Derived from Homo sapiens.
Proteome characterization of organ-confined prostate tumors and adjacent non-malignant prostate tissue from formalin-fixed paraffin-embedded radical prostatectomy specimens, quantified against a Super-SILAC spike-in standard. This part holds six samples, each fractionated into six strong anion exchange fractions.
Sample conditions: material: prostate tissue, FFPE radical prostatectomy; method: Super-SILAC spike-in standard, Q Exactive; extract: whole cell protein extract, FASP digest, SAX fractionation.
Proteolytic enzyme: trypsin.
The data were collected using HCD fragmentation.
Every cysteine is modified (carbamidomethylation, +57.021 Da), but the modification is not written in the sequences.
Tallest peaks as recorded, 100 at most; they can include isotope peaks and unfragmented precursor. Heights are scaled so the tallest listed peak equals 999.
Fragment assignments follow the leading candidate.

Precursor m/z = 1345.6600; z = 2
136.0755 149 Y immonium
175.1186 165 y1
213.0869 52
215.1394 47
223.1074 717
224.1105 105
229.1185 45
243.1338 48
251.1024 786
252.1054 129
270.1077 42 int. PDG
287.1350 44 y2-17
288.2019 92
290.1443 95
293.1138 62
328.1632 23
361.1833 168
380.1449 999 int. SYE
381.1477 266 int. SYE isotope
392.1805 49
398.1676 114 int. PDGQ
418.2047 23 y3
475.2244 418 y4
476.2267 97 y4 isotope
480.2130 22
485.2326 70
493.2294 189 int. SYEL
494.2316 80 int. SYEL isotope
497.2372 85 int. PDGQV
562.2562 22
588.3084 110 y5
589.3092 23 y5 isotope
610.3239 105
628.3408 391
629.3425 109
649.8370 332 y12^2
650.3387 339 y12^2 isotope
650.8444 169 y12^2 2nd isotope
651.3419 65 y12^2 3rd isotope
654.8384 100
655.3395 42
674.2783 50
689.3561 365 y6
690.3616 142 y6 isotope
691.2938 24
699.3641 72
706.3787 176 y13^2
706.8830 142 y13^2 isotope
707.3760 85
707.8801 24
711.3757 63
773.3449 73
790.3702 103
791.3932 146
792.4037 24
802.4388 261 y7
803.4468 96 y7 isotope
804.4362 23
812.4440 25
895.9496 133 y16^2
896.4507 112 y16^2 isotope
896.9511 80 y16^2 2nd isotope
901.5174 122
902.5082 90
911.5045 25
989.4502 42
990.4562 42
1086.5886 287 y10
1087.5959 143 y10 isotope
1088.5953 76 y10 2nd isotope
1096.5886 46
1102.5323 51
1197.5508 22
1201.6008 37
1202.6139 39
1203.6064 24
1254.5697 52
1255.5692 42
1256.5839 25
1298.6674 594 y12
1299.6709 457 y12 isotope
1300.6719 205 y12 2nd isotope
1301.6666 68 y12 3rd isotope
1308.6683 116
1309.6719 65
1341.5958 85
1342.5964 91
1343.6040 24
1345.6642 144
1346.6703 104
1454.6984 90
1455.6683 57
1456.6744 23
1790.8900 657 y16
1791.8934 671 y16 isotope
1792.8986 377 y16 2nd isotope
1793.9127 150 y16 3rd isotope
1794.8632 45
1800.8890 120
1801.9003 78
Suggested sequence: (carb)-AAASSSPERSYELPDGQVITIGNER, probability 0.99
PTMs: carbamylation on the N-terminus
Molecular formula: C112H180N34O43
Monoisotopic mass: 2689.2944 Da
Precursor error: +4.1 ppm
Explained intensity: 61%
Organism: Homo sapiens
Neutral mass: 2689.305 Da